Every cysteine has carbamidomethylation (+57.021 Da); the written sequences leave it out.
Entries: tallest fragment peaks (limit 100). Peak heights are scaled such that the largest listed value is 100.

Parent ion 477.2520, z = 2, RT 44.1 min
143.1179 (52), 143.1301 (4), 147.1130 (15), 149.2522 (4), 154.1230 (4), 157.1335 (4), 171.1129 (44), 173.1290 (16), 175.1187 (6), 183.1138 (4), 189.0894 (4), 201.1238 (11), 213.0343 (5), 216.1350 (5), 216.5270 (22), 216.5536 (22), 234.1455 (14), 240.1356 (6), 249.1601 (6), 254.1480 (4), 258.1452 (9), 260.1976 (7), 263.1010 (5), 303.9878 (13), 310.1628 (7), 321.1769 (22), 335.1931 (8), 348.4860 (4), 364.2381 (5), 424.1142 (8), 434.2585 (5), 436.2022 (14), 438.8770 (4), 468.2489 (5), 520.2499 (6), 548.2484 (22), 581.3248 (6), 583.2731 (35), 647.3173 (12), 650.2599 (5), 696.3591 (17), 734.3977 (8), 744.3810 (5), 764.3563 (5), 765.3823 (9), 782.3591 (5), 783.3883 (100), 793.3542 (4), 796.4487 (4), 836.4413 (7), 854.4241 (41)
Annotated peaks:
m/z 147.1130: y1
m/z 234.1455: y2
m/z 321.1769: y3
m/z 436.2022: y4
m/z 583.2731: y5
m/z 696.3591: y6
m/z 783.3883: y7
m/z 854.4241: y8
m/z 171.1129: b2
m/z 258.1452: b3
m/z 216.1350: y2-H2O
m/z 765.3823: y7-H2O
m/z 240.1356: b3-H2O
m/z 143.1179: a2
m/z 468.2489: p-H2O++
m/z 173.1290: internal SL-CO
m/z 183.1138: internal SL-H2O
m/z 201.1238: internal SL
m/z 263.1010: internal FD
Best hit: VASLFDSSK (prob. 99%)
PTMs: none; Calculated mass: 952.4866 Da; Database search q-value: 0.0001

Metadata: The sample was obtained from Bos taurus. Tissue homogenised with beads, protein extracted and digested with the PreOmics iST kit; peptides in 3% acetonitrile/0.1% formic acid analysed by label-free nanoLC-MS/MS on an M-Class UPLC coupled to a Q Exactive HF-X; MaxQuant/Andromeda search. Experimental condition: material: hypothalamic arcuate nucleus. The peptides result from digestion with trypsin. Tandem mass spectra were obtained by HCD.